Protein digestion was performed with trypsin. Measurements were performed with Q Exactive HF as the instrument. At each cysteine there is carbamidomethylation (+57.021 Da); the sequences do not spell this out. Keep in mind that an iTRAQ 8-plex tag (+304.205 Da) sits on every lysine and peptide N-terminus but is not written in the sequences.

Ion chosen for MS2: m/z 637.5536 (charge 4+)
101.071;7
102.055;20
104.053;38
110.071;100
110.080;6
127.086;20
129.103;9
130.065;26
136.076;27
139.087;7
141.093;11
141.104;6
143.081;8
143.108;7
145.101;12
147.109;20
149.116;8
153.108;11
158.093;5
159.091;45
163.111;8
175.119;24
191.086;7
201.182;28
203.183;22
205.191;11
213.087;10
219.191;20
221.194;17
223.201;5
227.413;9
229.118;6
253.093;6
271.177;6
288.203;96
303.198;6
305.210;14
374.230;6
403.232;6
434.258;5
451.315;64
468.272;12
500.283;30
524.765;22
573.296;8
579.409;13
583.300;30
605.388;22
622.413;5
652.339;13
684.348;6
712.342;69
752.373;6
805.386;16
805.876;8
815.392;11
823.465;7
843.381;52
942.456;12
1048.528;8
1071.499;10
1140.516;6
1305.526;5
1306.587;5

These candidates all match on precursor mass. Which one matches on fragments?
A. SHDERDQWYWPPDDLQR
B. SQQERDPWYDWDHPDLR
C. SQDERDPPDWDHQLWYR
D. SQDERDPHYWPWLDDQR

Option B. b and y ions with a match: 1 for A, 9 for B, 1 for C and 1 for D.

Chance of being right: 99%
Peak labels: 101.07 [imm(Q)], 102.06 [imm(E)], 110.07 [imm(H)], 136.08 [imm(Y)], 158.09 [y1-NH3], 159.09 [imm(W)], 175.12 [y1], 271.18 [y2-NH3], 288.20 [y2], 403.23 [y3], 500.28 [y4], 524.77 [b6++], 573.30 [b7++], 752.37 [y6], 805.39 [b10++], 1048.53 [b6]